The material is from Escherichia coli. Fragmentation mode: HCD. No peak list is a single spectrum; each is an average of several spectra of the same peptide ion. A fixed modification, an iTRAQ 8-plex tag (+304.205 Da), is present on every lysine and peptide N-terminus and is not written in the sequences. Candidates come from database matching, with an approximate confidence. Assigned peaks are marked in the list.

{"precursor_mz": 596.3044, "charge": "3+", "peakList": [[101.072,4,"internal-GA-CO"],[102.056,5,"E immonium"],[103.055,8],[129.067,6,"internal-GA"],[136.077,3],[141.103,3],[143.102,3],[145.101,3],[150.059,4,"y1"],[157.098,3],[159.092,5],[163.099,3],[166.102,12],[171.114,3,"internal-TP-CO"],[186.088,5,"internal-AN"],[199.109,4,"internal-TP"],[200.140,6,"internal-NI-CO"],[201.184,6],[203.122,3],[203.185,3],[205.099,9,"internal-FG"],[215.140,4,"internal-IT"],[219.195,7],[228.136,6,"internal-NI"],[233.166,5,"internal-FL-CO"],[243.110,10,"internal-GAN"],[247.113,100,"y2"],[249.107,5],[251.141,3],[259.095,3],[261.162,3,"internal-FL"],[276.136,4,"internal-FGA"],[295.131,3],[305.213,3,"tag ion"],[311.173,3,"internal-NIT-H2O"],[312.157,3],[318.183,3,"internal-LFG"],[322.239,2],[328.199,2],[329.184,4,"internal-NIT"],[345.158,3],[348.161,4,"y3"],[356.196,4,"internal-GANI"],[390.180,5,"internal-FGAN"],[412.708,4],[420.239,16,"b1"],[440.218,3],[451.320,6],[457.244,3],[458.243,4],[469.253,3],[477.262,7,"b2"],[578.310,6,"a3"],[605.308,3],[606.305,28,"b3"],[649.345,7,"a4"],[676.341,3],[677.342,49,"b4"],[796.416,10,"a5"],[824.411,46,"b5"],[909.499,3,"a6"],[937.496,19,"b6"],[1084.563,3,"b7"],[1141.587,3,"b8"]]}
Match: DGEAFLFGANITPM, 99%
Modifications: only the fixed ones
Protein: SsrA-binding protein (smpB, P0A832)
Location: 60-73
Protein's organism: Escherichia coli